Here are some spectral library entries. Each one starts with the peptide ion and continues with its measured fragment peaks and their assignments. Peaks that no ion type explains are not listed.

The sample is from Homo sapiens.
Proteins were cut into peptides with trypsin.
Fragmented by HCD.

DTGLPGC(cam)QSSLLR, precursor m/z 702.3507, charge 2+
175.1190 2 y(1)
189.0869 1 a(2)
199.0714 5 b(2)-H2O
217.0819 4 b(2)
256.0927 27 b(3)-H2O
274.1030 24 b(3)
315.1113 1 internal PGC(cam)
359.1918 9 a(4)
387.1867 8 b(4)
509.2602 57 y(9)++
565.8016 2 y(10)++
575.3508 2 y(5)
863.4366 4 y(7)
920.4620 8 y(8)
1017.5139 100 y(9)
1187.6139 1 y(11)
Confidence: very strong

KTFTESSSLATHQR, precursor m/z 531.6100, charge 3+
110.0726 11 Imm-H
120.0824 19 Imm-F
157.1355 15 internal LA-CO
175.1214 20 y(1)
185.1307 11 internal LA
203.1050 10 internal TE-CO
212.1415 3 b(2)-H2O
213.1263 3 b(2)-NH3
220.6243 16 y(3)++
221.1308 63 internal TF-CO
230.1531 3 b(2)
231.0995 10 internal TE
231.1162 9 internal TF-H2O
239.1174 7 internal TH
249.1267 21 internal TF
271.1487 14 y(4)++
286.1549 9 y(2)-NH3
300.1246 3 internal TES-H2O
303.1813 26 y(2)
306.6679 7 y(5)++
318.1340 3 internal TES
363.2112 4 y(6)++
406.7256 3 y(7)++
440.2417 47 y(3)
493.7610 8 y(9)++
524.2626 3 y(4)-NH3
525.6082 4 parent-H2O+++
525.9425 8 parent-NH3+++
541.2914 71 y(4)
549.2808 8 y(10)-H2O++
590.2928 3 b(5)-NH3
594.3171 15 y(5)-H2O
595.3050 3 y(5)-NH3
599.7980 8 y(11)-H2O++
607.3138 8 b(5)
608.8060 8 y(11)++
612.3287 100 y(5)
676.3385 6 b(6)-H2O
682.3446 10 y(12)++
694.3472 6 b(6)
723.8624 4 y(13)-H2O++
725.4149 27 y(6)
732.8613 7 y(13)++
763.3656 7 b(7)-H2O
781.3873 3 b(7)
794.4340 3 y(7)-H2O
812.4471 25 y(7)
850.4075 17 b(8)-H2O
868.4198 19 b(8)
899.4771 20 y(8)
981.4967 4 b(9)
986.5134 29 y(9)
1052.5374 3 b(10)
1097.5535 3 y(10)-H2O
1115.5552 8 y(10)
1216.5944 15 y(11)
Confidence: very strong

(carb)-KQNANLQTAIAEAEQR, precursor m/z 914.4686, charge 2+
101.0714 4 Imm-Q
144.1131 23 a(1)
158.0924 4 y(1)-NH3
172.1079 15 b(1)
175.1190 20 y(1)
186.0872 12 internal NA
243.1086 4 internal QN
283.1399 58 b(2)-NH3
286.1510 4 y(2)-NH3
300.1307 7 internal NAN
300.1664 25 b(2)
303.1774 32 y(2)
314.1454 4 internal QNA
397.1823 20 b(3)-NH3
413.2142 7 internal NANL
414.2093 17 b(3)
432.2200 15 y(3)
468.2193 17 b(4)-NH3
485.2463 16 b(4)
503.2570 38 y(4)
582.2630 16 b(5)-NH3
599.2891 7 b(5)
632.3000 30 y(5)
695.3464 27 b(6)-NH3
703.3367 90 y(6)
712.3740 9 b(6)
816.4210 50 y(7)
819.9131 3 y(15)-H2O++
823.4058 6 b(7)-NH3
887.4578 56 y(8)
905.9557 9 parent-NH3++
924.4608 3 b(8)-NH3
970.4952 3 y(9)-H2O
988.5058 96 y(9)
995.4907 5 b(9)-NH3
1012.5192 4 b(9)
1098.5555 9 y(10)-H2O
1099.5444 16 y(10)-NH3
1116.5642 100 y(10)
1212.6227 3 y(11)-NH3
1229.6492 53 y(11)
1325.6838 4 b(12)
1326.6722 7 y(12)-NH3
1343.6921 58 y(12)
1397.7054 3 y(13)-NH3
1414.7283 27 y(13)
1511.7457 10 y(14)-NH3
1528.7722 55 y(14)
1639.7933 4 y(15)-NH3
Confidence: very strong

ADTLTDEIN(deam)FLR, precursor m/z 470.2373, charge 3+
102.0554 12 Imm-E
120.0810 35 Imm-F
158.0923 4 y(1)-NH3
159.0763 9 a(2)
175.1190 25 y(1)
187.0714 10 b(2)
187.1441 16 internal TL-CO
189.0869 3 internal DT-CO
197.1287 5 internal TL-H2O
199.0713 4 internal DT-H2O
201.1232 4 internal IN(deam)-CO
215.1391 9 internal TL
217.0817 11 internal DT
218.1389 2 y(3)++
229.1182 3 internal IN(deam)
235.1076 11 internal N(deam)F-CO
245.0769 9 internal DE
263.1029 7 internal N(deam)F
270.1084 11 b(3)-H2O
271.1766 6 y(2)-NH3
288.1189 16 b(3)
288.2030 17 y(2)
298.1760 2 internal TLT-H2O
312.1551 5 internal DTL-H2O
316.1867 1 internal TLT
328.1138 2 internal TDE-H2O
330.1653 1 internal DTL
346.1243 7 internal TDE
373.2085 2 a(4)
376.1866 3 internal IN(deam)F
383.1925 7 b(4)-H2O
401.2033 2 b(4)
418.2452 2 y(3)-NH3
431.2133 3 internal DTLT
435.2712 40 y(3)
459.2084 2 internal LTDE
484.2401 5 b(5)-H2O
502.2503 3 b(5)
532.2873 2 y(4)-H2O
533.2729 2 y(4)-NH3
550.2985 100 y(4)
599.2661 6 b(6)-H2O
617.2772 3 b(6)
663.3815 20 y(5)
728.3104 8 b(7)-H2O
746.3204 4 b(7)
774.4138 4 y(6)-H2O
792.4252 6 y(6)
907.4510 7 y(7)
1008.5007 9 y(8)
Confidence: very strong